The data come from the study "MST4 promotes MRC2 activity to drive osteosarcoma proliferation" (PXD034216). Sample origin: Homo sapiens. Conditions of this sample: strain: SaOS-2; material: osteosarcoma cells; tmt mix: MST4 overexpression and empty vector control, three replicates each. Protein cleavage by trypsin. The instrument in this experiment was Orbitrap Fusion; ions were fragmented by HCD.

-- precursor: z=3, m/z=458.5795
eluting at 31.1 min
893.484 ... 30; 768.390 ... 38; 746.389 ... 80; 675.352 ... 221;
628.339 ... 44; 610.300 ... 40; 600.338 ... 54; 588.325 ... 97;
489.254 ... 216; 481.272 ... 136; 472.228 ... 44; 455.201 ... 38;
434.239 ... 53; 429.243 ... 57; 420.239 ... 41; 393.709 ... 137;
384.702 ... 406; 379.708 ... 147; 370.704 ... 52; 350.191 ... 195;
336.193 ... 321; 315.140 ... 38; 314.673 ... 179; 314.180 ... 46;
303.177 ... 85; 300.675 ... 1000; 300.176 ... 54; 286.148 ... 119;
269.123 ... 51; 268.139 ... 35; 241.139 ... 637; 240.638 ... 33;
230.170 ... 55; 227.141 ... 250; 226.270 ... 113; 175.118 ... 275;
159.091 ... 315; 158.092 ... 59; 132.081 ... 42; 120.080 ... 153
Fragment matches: 175.118 y(1); 303.177 y(2); 489.254 y(3); 588.325 y(4); 675.352 y(5); 746.389 y(6); 481.272 b(2); 241.139 b(2)++; 628.339 b(3); 314.673 b(3)++; 350.191 b(4)++; 393.709 b(5)++; 158.092 y(1)-NH3; 286.148 y(2)-NH3; 472.228 y(3)-NH3; 768.390 b(5)-H2O; 384.702 b(5)-H2O++; 434.239 b(6)-H2O++; 600.338 a(3); 120.080 imm(F); 159.091 imm(W); 230.170 cleaved tag
Shortlist:
1. [TMT6plex]-GH[Carbamidomethyl]FASVWQR - medium, 75%
Measured neutral mass: 1372.717 Da